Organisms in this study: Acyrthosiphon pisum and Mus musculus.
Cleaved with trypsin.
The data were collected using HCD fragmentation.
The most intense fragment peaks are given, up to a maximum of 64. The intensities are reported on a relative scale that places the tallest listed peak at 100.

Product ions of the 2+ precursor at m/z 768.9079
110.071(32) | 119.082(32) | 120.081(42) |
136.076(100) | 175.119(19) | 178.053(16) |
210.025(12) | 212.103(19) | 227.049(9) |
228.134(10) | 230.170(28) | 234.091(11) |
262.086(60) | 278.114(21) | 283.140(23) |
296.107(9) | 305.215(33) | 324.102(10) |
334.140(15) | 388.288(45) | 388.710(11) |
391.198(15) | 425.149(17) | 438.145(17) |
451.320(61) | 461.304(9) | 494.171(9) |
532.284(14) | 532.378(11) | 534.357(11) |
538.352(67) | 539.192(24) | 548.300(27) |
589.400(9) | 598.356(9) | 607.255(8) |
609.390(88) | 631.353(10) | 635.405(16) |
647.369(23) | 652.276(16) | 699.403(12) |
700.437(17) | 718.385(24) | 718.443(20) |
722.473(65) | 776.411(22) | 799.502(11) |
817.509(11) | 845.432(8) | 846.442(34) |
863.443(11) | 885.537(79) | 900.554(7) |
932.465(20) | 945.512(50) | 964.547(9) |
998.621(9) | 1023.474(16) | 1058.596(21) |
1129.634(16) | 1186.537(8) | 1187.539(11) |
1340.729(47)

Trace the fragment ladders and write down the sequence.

The precursor ion at m/z 768.9079 carries charge 2+, so its neutral mass is 1535.801 Da.

The y series goes from the C-terminus, and its starting value is water plus a proton (19.018):
y1 451.320: +432.302 = K(+304.21)
y2 538.352: +87.032 = S
y3 609.390: +71.038 = A
y4 722.473: +113.083 = L/I
y5 885.537: +163.064 = Y
y6 998.621: +113.084 = L/I
From the end of the y ladder to the whole peptide (MH+): 538.19 = an unread stretch

The b series is read from the N-terminus and starts from a proton (1.007):
b2 262.086: +261.079 = a gap consistent with C(+57.02) + T, or M(+15.99) + N
b3 425.149: +163.063 = Y
b4 539.192: +114.043 = N
b5 652.276: +113.084 = L/I

The steps fix <gap 261.079>YNLYLASK[+304.2071], where a mass stands for residues that they leave open. L = Leu or Ile.

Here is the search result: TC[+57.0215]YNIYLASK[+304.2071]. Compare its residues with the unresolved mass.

- TC[+57.0215]: calculated 261.078, observed 261.079
The whole peptide comes to 1535.798 Da, against 1535.801 measured.

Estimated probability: 0.99
Fragment annotation:
451.32 → y(1)
538.35 → y(2)
609.39 → y(3)
722.47 → y(4)
885.54 → y(5)
998.62 → y(6)
718.39 → y(9)++
262.09 → b(2)
425.15 → b(3)
539.19 → b(4)
652.28 → b(5)
234.09 → a(2)
228.13 → internal NI
278.11 → internal YN
296.11 → internal C[+57.0215]Y-CO
324.10 → internal C[+57.0215]Y
391.20 → internal YNI
438.15 → internal C[+57.0215]YN
136.08 → Y immonium
305.22 → intact tag